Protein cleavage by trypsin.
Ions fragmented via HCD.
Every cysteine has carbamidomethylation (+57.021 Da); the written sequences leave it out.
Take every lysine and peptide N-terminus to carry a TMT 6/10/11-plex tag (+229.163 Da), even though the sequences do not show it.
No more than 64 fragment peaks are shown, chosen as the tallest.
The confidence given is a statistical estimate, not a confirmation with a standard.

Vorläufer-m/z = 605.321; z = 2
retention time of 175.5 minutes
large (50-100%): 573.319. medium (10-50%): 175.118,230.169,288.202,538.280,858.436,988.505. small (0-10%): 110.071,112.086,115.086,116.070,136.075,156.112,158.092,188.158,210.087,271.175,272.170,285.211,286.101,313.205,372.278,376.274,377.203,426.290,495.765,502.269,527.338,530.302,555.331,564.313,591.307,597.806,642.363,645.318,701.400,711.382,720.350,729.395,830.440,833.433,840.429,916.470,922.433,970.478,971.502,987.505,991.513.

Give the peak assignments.
* 112.086 = imm(R-NH3)
* 158.092 = y1-NH3
* 175.118 = y1
* 230.169 = cleaved tag
* 271.175 = y2-NH3
* 288.202 = y2
* 377.203 = b1
* 426.290 = b2-CH4SO
* 555.331 = b3-CH4SO
* 573.319 = p-CH4SO(2+)
* 591.307 = y5
* 642.363 = b4-CH4SO
* 720.350 = y6
* 729.395 = b5-CH4SO
* 833.433 = y7
* 858.436 = b6-CH4SO
* 922.433 = b6

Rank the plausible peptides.
* M(ox)LESSELR	0.99

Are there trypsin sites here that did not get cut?
Missed cleavages: none.

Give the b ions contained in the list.
b1 and b6.

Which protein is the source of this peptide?
Nephrocystin 3-like N-terminal domain-containing protein (CHLRE_13g563700v5, A0A2K3CZ61), residues 894 to 901.